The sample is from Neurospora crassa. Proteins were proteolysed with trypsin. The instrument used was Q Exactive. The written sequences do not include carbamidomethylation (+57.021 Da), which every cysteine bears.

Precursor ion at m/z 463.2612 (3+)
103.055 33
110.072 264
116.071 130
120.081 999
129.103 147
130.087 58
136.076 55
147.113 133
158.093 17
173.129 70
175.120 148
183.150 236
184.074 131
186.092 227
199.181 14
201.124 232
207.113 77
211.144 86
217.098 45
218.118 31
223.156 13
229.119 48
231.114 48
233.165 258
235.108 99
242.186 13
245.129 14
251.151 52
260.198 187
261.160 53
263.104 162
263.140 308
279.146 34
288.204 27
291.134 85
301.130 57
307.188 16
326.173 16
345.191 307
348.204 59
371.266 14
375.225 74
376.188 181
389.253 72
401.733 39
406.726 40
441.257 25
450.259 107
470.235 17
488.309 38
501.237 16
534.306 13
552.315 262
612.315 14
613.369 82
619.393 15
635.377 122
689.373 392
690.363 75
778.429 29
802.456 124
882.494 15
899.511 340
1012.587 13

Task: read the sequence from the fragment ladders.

The precursor has m/z 463.2612 and charge 3+, which gives a neutral mass of 1386.762 Da.

y ladder from the C-terminus, baseline water + proton = 19.018:
y1 175.120: +156.102 = R
y2 288.204: +113.084 = L/I
y3 389.253: +101.049 = T
y4 552.315: +163.062 = Y
y5 689.373: +137.058 = H
y6 802.456: +113.083 = L/I
y7 899.511: +97.055 = P
y8 1012.587: +113.076 = L/I
The last y ion falls 375.18 short of MH+, which corresponds to a gap, left open

b ladder from the N-terminus, baseline proton = 1.007:
b2 261.160: +260.153 = a mass that would fit F + L/I
b3 376.188: +115.028 = D

Sequence with mass gaps: <gap 260.153>DLPLHYTLR. L stands for leucine or isoleucine, which have the same mass.

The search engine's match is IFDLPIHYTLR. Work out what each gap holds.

- IF: calculated 260.152, observed 260.153
Whole peptide: calculated 1386.766 Da, measured 1386.762.

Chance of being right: 0.99
Interpreted peaks: 120.081 (imm(F)); 689.373 (y5); 899.511 (y7); 345.191 (y5^2); 110.072 (imm(H)); 552.315 (y4); 233.165 (a2); 183.150 (LP-CO internal); 201.124 (DL-CO internal); 376.188 (b3); 263.104 (FD internal); 175.120 (y1); 802.456 (y6); 450.259 (y7^2); 235.108 (FD-CO internal); 211.144 (LP internal); 389.253 (y3); 348.204 (PIH internal); 301.130 (HY internal); 136.076 (imm(Y)); 261.160 (b2); 251.151 (IH internal); 229.119 (DL internal); 401.733 (y6^2); 288.204 (y2); 441.257 (y7-H2O^2); 158.093 (y1-NH3); 326.173 (DLP internal); 882.494 (y7-NH3); 612.315 (PIHYT internal); 534.306 (y4-H2O); 223.156 (IH-CO internal); 1012.587 (y8)